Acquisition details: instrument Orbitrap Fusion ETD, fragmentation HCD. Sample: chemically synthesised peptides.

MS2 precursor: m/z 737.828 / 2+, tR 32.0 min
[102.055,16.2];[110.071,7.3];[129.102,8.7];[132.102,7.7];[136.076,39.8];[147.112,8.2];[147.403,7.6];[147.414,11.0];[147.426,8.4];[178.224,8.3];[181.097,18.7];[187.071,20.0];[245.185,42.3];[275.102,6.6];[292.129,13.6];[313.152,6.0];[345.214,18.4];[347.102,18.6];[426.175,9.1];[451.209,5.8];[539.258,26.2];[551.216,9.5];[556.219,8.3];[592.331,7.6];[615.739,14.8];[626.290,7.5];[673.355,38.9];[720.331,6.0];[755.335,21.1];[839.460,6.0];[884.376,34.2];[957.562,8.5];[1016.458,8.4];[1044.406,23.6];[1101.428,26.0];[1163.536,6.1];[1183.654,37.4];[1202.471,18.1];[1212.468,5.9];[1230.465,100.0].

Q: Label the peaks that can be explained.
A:
| m/z | ion |
|---|---|
| 132.102 | y1+ +L |
| 245.185 | y2+ +L |
| 720.331 | y6+ |
| 426.175 | b4+ |
| 539.258 | b5+ +L |
| 626.290 | b6+ +S |
| 755.335 | b7+ +E |
| 884.376 | b8+ +E |
| 1044.406 | b9+ +C[Carbamidomethyl] |
| 1101.428 | b10+ +G |
| 551.216 | b10++ |
| 1230.465 | b11+ +E |
| 615.739 | b11++ |
| 1212.468 | b11-H2O+ |
| 1202.471 | a11+ |
| 187.071 | internal-GE |
| 347.102 | internal-EC[Carbamidomethyl]G |
| 102.055 | imm. E |
| 110.071 | imm. H |

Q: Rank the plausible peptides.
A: SNSHLSEEC[Carbamidomethyl]GELL (0.99)

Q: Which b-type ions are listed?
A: b4, b5, b6, b7, b8, b9, b10 and b11.